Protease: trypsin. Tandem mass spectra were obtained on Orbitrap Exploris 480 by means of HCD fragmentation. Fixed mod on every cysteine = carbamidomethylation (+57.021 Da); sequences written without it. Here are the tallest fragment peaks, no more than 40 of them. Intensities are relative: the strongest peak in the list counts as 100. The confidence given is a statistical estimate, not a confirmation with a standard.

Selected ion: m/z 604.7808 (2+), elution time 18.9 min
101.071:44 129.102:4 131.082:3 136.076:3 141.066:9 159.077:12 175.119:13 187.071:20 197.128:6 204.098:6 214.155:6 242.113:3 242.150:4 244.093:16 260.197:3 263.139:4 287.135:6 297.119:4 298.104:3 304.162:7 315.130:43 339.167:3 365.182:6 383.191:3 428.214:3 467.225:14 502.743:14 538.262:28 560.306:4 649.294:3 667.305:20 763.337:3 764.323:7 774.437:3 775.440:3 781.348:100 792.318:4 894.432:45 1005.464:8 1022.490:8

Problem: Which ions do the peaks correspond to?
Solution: 101.071 (imm Q), 136.076 (imm Y), 159.077 (a2+), 175.119 (y1+), 187.071 (b2+), 214.155 (QI-CO internal), 242.150 (QI internal), 244.093 (DQ internal), 287.135 (a3+), 297.119 (b3-H2O+), 298.104 (b3-NH3+), 304.162 (y2+), 315.130 (b3+), 428.214 (b4+), 467.225 (y3+), 502.743 (y8-H2O++), 538.262 (y4+), 649.294 (y5-H2O+), 667.305 (y5+), 763.337 (y6-H2O+), 764.323 (y6-NH3+), 781.348 (y6+), 894.432 (y7+), 1005.464 (y8-NH3+), 1022.490 (y8+)

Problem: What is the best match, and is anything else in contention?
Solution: ADQINEAYER (confident, 99%)

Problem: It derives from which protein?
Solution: alcohol dehydrogenase (NADP(+)) (C0Q92_21095, A0A8G1ZNI0, Streptomyces albidoflavus), residues 321 to 330; it is shared, with other genes numbering 2.